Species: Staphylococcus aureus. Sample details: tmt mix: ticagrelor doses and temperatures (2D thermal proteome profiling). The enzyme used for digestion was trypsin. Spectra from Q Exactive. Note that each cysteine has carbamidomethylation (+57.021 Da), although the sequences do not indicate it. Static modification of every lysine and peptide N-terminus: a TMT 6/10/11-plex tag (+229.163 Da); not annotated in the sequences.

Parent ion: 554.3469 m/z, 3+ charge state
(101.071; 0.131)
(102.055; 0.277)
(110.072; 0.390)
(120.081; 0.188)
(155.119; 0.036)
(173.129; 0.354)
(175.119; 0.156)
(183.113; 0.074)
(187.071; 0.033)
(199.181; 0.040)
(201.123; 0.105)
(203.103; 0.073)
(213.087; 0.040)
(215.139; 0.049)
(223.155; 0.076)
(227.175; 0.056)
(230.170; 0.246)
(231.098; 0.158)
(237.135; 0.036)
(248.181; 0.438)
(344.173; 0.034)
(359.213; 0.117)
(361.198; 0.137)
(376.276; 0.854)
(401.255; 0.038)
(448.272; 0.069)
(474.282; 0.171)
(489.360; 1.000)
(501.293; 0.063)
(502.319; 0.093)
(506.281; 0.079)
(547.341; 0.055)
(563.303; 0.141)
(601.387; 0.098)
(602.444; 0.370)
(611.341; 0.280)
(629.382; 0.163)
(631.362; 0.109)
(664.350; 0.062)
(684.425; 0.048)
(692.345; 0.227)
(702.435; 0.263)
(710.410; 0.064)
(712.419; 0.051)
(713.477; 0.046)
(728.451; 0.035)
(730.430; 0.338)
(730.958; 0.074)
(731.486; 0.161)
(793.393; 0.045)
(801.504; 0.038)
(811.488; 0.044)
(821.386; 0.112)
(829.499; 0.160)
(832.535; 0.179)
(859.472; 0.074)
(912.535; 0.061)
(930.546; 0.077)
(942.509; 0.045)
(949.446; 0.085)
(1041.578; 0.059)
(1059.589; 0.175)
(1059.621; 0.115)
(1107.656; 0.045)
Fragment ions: 376.28 = y1 | 489.36 = y2 | 602.44 = y3 | 731.49 = y4 | 832.54 = y5 | 631.36 = b5 | 730.43 = b6 | 829.50 = b7 | 930.55 = b8 | 1059.59 = b9 | 713.48 = y4-H2O | 712.42 = b6-H2O | 811.49 = b7-H2O | 912.54 = b8-H2O | 1041.58 = b9-H2O | 702.44 = a6 | 801.50 = a7 | 102.06 = immonium E | 230.17 = cleaved tag
Candidate sequences:
#1 TVGSGVVTEIIK 0.99
Mods: only the fixed ones | Mass error: +0.7 ppm | Backbone bonds with an ion: 7 of 11 | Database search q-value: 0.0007 | Protein: Elongation factor Tu (tuf, P64028) | Protein positions: 383-394 | Neutral mass: 1660.019 Da | Order taken from the database: T1-G5